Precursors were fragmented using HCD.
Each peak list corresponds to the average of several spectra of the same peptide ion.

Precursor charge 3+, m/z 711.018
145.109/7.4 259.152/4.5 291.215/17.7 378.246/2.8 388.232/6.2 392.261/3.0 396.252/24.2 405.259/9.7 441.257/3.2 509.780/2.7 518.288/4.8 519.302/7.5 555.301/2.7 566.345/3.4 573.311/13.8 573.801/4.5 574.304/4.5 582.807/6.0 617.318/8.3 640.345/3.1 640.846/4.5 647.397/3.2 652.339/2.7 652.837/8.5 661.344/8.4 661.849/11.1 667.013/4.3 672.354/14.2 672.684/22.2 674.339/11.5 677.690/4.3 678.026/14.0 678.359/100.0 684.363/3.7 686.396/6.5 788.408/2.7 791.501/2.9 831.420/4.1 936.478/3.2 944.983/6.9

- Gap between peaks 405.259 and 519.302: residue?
  Between the peaks lies a gap of 114.043, matching asparagine (N), for which the residue mass is 114.043.

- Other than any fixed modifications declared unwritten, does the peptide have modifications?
  Yes, report an iTRAQ 4-plex tag on the N-terminus, phosphorylation on S7, an iTRAQ 4-plex tag on K11 and an iTRAQ 4-plex tag on K14.

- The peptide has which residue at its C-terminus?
  It is lysine (K).

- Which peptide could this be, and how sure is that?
  [iTRAQ4plex]-NLSNINS[Phospho]EEDK[iTRAQ4plex]NNK[iTRAQ4plex] (0.99)

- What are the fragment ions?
  678.359,p-H3PO4^3
396.252,y4^2
291.215,y1
573.311,b4
674.339,y9-H3PO4^2
405.259,y2
617.318,y8-H3PO4^2
519.302,y3
145.109,tag ion
686.396,b5
388.232,y2-NH3
582.807,y7^2
518.288,y6^2
259.152,b1
574.304,y7-H2O^2 M+1
573.801,y7-H2O^2
831.420,y12-H3PO4^2
441.257,b3-H2O
791.501,y4
509.780,y6-NH3^2
555.301,b4-H2O

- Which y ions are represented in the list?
  y1, y2, y3, y4, y6 and y7.

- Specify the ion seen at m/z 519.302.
  For m/z 519.302, the assignment is y3: the last 3 residues (NNK), charge 1+.

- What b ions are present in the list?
  b1, b4 and b5.